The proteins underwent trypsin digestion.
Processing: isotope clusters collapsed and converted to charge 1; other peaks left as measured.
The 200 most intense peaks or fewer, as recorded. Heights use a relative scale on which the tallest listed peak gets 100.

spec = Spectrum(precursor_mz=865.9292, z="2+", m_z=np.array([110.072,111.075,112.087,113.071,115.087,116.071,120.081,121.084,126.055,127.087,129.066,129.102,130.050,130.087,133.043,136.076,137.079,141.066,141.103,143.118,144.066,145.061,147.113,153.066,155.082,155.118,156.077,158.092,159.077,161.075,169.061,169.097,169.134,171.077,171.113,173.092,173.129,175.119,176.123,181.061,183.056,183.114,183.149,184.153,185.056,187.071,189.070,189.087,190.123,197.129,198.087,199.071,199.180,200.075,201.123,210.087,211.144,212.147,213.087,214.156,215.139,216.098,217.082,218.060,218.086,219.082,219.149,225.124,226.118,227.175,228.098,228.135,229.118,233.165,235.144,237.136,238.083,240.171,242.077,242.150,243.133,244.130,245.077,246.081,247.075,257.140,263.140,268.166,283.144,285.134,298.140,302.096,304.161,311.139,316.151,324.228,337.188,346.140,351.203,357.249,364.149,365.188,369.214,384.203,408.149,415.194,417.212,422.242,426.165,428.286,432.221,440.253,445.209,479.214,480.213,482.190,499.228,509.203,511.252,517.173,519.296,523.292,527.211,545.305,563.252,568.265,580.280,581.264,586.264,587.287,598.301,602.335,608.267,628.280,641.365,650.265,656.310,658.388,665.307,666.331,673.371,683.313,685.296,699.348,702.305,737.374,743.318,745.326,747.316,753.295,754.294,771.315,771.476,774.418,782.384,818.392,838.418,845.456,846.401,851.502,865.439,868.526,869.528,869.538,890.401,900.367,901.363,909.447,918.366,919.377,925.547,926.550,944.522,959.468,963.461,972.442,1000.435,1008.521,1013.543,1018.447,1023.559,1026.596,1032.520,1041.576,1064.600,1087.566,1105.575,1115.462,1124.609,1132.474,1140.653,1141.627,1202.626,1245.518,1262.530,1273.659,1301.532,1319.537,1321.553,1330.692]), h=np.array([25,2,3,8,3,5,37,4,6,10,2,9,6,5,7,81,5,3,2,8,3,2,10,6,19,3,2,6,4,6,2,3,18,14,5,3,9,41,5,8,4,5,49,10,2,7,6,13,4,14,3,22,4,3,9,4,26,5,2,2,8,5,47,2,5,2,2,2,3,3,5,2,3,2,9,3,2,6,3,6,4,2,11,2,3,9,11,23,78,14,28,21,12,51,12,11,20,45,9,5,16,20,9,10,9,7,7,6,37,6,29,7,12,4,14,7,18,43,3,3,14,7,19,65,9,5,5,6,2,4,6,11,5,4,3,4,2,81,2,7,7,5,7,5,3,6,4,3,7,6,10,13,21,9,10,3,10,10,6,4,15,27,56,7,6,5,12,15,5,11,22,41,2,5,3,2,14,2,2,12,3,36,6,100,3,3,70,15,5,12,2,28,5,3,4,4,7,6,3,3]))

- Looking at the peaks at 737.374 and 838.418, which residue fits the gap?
  Peak-to-peak difference 101.044; matches threonine (T), residue mass 101.048.

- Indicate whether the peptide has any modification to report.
  Yes, the peptide bears oxidation on M11 and carbamidomethylation on C12.

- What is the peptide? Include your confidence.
  YFDTVPVATAM(+15.99)C(+57.02)VLK
Estimated confidence: high

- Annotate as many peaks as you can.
  147.113 y1, 519.296 y4, 666.331 y5, 737.374 y6, 838.418 y7, 909.447 y8, 1008.521 y9, 1105.575 y10, 311.139 b2, 426.165 b3, 527.211 b4, 129.102 y1-18, 130.087 y1-17, 602.335 y5-64, 673.371 y6-64, 774.418 y7-64, 845.456 y8-64, 944.522 y9-64, 1041.576 y10-64, 1087.566 y10-18, 509.203 b4-18, 608.267 b5-18, 283.144 a2, 226.118 ATA-18 internal, 244.130 ATA internal, 268.166 PVA internal, 298.140 DTV-18 internal, 316.151 DTV internal, 346.140 FDT-18 internal, 364.149 FDT internal, 369.214 PVAT internal, 440.253 PVATA internal, 587.287 PVATAM(+15.99) internal, 120.081 imm. F, 133.043 imm. C(cam), 136.076 imm. Y, 121.084 imm. F M+1, 137.079 imm. Y M+1

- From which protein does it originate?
  Splicing factor 3B subunit 3 (LOC118272436, A0A2H1W0W3, Spodoptera frugiperda), residues 329 to 343; the same sequence is also encoded elsewhere (other genes: 1).

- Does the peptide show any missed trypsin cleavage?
  Missed sites: 0.